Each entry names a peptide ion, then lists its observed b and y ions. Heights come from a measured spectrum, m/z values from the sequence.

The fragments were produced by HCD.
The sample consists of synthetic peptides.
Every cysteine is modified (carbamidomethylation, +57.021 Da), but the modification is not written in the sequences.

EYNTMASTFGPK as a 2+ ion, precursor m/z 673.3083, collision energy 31
- 147.113,2 "y1"
- 244.166,13 "y2"
- 293.113,14 "b2"
- 301.187,26 "y3"
- 407.156,6 "b3"
- 448.255,16 "y4"
- 508.204,4 "b4"
- 549.303,11 "y5"
- 636.335,44 "y6"
- 707.372,100 "y7"
- 838.413,54 "y8"
- 939.460,32 "y9"
- 1053.503,33 "y10"

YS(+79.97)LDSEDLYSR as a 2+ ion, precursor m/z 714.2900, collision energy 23
- 175.119,8 "y1"
- 262.151,35 "y2"
- 331.069,33 "b2"
- 425.214,39 "y3"
- 444.153,4 "b3"
- 538.298,26 "y4"
- 549.259,6 "y9^2"
- 559.180,21 "b4"
- 632.758,3 "y10^2"
- 646.212,4 "b5"
- 653.325,42 "y5"
- 775.255,3 "b6"
- 782.368,29 "y6"
- 869.400,71 "y7"
- 890.282,5 "b7"
- 984.427,100 "y8"
- 1097.511,49 "y9"
- 1264.509,14 "y10"

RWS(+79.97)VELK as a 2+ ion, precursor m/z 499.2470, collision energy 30
- 147.113,98 "y1"
- 260.197,100 "y2"
- 343.188,18 "b2"
- 389.239,6 "y3"
- 488.308,14 "y4"
- 609.254,5 "b4"
- 655.306,3 "y5"
- 738.297,58 "b5"
- 851.381,19 "b6"

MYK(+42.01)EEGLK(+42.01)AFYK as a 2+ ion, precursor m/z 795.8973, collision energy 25
- 147.113,11 "y1"
- 295.111,15 "b2"
- 310.176,25 "y2"
- 457.245,24 "y3"
- 465.217,82 "b3"
- 528.282,31 "y4"
- 532.260,2 "b8^2"
- 567.779,1 "b9^2"
- 594.259,23 "b4"
- 648.845,89 "y10^2"
- 698.387,30 "y5"
- 723.302,13 "b5"
- 730.377,38 "y11^2"
- 780.323,4 "b6"
- 811.471,10 "y6"
- 868.493,55 "y7"
- 893.407,9 "b7"
- 997.535,64 "y8"
- 1063.513,9 "b8"
- 1126.578,100 "y9"
- 1134.550,10 "b9"
- 1281.618,9 "b10"
- 1296.683,48 "y10"
- 1444.682,3 "b11"
- 1459.747,5 "y11"

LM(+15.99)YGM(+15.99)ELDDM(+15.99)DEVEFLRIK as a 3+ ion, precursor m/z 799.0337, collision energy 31
- 147.113,12 "y1"
- 260.197,6 "y2"
- 261.127,88 "b2"
- 416.298,29 "y3"
- 424.190,12 "b3"
- 452.784,6 "y7^2"
- 529.382,24 "y4"
- 648.337,12 "y10^2"
- 676.450,65 "y5"
- 705.850,12 "y11^2"
- 757.290,12 "b6"
- 763.364,18 "y12^2"
- 805.493,100 "y6"
- 819.906,24 "y13^2"
- 870.374,12 "b7"
- 884.427,24 "y14^2"
- 904.561,59 "y7"
- 957.945,12 "y15^2"
- 986.456,47 "y16^2"
- 1033.604,29 "y8"
- 1067.987,65 "y17^2"
- 1100.427,6 "b9"
- 1148.631,24 "y9"
- 1295.666,12 "y10"
- 1410.693,12 "y11"
- 1525.720,12 "y12"